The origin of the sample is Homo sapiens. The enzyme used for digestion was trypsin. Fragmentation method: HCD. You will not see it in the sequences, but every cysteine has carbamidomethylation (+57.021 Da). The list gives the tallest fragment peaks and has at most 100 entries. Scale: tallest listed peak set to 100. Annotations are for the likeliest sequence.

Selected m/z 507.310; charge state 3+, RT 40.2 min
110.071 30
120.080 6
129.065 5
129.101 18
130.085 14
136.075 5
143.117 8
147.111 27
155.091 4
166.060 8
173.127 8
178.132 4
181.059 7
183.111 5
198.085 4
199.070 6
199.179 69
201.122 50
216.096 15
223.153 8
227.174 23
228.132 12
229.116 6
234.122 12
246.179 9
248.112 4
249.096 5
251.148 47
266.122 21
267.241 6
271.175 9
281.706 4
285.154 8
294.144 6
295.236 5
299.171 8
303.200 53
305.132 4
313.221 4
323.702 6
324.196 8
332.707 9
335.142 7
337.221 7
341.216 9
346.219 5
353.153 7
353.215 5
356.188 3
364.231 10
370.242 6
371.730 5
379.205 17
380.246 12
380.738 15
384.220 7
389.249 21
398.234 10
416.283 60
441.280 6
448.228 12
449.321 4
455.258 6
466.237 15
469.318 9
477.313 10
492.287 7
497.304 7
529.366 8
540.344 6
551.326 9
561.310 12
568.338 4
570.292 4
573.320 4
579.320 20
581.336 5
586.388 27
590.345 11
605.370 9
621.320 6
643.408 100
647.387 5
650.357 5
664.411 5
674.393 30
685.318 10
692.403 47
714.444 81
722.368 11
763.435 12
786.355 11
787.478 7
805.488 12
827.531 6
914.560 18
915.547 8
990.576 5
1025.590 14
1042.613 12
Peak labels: {"y7": 643.41, "y8": 714.44, "a2": 199.18, "y4": 416.28, "y3": 303.20, "SL internal": 201.12, "b6": 692.40, "IH internal": 251.15, "b6-H2O": 674.39, "immonium H": 110.07, "y1": 147.11, "y6": 586.39, "b2": 227.17, "HQ internal": 266.12, "y10": 914.56, "y1-H2O": 129.10, "IHQ internal": 379.21, "IHQS internal": 466.24, "QS internal": 216.10, "y1-NH3": 130.09, "y11-NH3": 1025.59, "b7": 805.49, "GGI internal": 228.13, "y11": 1042.61, "y12++": 590.35, "LIH internal": 364.23, "b4": 477.31, "y2": 246.18, "b5": 605.37, "GGII internal": 341.22, "LAGG internal": 299.17, "SL-CO internal": 173.13, "y5": 529.37, "IH-CO internal": 223.15, "HQS-H2O internal": 335.14, "LIHQ internal": 492.29, "b7-H2O": 787.48, "HQS internal": 353.15, "y9": 827.53, "a6": 664.41, "AG internal": 129.07, "SL-H2O internal": 183.11, "y12-H2O++": 581.34, "QS-H2O internal": 198.09, "a4": 449.32}
Ranked matches:
#1 LLIHQSLAGGIIGVK as its M+1 isotope (confidence 90%)
Modified residues: none
Formula: C70H123N19O18
Bond coverage: 13 of 14
Precursor neutral mass: 1518.908 Da (M+1 peak)